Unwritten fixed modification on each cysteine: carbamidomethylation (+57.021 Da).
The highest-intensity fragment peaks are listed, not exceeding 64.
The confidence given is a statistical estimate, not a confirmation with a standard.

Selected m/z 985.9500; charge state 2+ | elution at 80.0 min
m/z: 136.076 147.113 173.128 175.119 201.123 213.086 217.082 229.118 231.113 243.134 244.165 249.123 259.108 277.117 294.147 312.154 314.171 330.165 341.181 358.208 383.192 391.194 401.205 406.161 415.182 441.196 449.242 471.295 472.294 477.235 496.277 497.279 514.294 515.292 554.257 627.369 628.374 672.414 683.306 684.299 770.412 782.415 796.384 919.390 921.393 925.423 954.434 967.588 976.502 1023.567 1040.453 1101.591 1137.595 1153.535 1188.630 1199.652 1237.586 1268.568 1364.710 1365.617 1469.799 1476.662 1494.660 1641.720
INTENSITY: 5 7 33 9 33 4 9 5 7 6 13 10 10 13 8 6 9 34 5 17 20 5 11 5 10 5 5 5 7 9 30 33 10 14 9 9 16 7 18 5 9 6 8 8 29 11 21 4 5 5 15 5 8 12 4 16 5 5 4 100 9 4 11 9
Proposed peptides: {"SIEFEPDIDELEYSER": "confident, 99%"}
Modifications: none
Chemical formula: C86H127N19O34
Calculated mass: 1969.8793 Da
Intensity explained: 52%
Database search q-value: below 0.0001
From protein: peptidylprolyl isomerase (100679156, A0A7M7H695)
Location: 159-174
Species: Nasonia vitripennis
Observed mass: 1969.885 Da
Residues the ladder does not order: S1-I2, S14-E15
Fragment annotation: 136.076: immonium Y | 173.128: a(2) | 175.119: y(1) | 201.123: b(2) | 213.086: internal-PD | 217.082: internal-SE | 229.118: internal-DI | 243.134: internal-IE | 249.123: internal-EF-CO | 259.108: internal-EF-H2O | 277.117: internal-EF | 312.154: b(3)-H2O | 330.165: b(3) | 391.194: y(3) | 406.161: internal-EFE | 441.196: internal-PDID | 449.242: a(4) | 477.235: b(4) | 554.257: y(4) | 683.306: y(5) | 796.384: y(6) | 925.423: y(7) | 1040.453: y(8) | 1153.535: y(9) | 1268.568: y(10) | 1365.617: y(11) | 1476.662: y(12)-H2O | 1494.660: y(12) | 1641.720: y(13)

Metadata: Derived from Nasonia vitripennis. Digested with trypsin. Acquisition instrument: Q Exactive HF.